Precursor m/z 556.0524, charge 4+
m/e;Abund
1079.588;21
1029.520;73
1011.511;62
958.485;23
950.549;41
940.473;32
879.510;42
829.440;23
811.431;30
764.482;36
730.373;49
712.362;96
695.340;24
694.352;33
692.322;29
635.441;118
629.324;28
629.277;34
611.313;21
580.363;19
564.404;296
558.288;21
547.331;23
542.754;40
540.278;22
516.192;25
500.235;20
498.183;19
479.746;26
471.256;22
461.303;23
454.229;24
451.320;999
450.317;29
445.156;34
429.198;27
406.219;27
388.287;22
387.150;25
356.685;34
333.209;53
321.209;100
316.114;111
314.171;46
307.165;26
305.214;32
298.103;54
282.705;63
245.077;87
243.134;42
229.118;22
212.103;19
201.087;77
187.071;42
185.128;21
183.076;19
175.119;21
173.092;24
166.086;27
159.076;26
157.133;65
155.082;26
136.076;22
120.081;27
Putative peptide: QTLQSATVEAIEADEAIK[TMTpro]
Probability: 0.99
Mods: a TMTpro tag on K18; Chemical formula: C89[13C]7H162N22[15N]2O35; Monoisotopic mass: 2220.1810 Da; Mass error: -0.2 ppm; Bonds covered: 14 of 17; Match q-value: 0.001; From protein: Protein phosphatase 3 catalytic subunit alpha (Ppp3ca, P63328); Precursor neutral mass: 2220.180 Da; Order taken from the database: Q1-Q4
Fragment ions:
* 155.082 = int. AT-H2O
* 157.133 = int. AI-CO
* 159.076 = int. SA
* 173.092 = int. AT
* 183.076 = int. EA-H2O
* 185.128 = int. AI
* 187.071 = int. AD
* 201.087 = int. EA
* 212.103 = b2-H2O+
* 229.118 = int. VE
* 243.134 = int. IE
* 245.077 = int. DE
* 282.705 = y2++
* 298.103 = int. EAD-H2O
* 305.214 = whole tag
* 314.171 = int. EAI
* 316.114 = int. EAD
* 387.150 = int. ADEA
* 429.198 = int. IEAD
* 445.156 = int. EADE
* 451.320 = y1+
* 454.229 = b4-NH3+
* 471.256 = b4+
* 540.278 = b5-H2O+
* 558.288 = b5+
* 564.404 = y2+
* 611.313 = b6-H2O+
* 629.324 = b6+
* 635.441 = y3+
* 712.362 = b7-H2O+
* 730.373 = b7+
* 764.482 = y4+
* 811.431 = b8-H2O+
* 829.440 = b8+
* 879.510 = y5+
* 940.473 = b9-H2O+
* 950.549 = y6+
* 958.485 = b9+
* 1011.511 = b10-H2O+
* 1029.520 = b10+
* 1079.588 = y7+

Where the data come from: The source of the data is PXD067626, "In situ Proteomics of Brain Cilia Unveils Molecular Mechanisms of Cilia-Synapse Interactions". This one is from Mus musculus. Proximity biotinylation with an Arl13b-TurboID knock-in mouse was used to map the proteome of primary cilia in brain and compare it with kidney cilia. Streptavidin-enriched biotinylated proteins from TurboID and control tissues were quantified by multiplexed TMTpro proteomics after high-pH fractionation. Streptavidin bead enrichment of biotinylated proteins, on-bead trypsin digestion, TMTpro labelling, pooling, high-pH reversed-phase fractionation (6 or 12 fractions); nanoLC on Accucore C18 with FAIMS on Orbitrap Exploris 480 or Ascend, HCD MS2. The sample: extract: streptavidin-enriched biotinylated proteins; fraction: fraction 2. The proteins had been digested by trypsin. Ion dissociation was performed by HCD.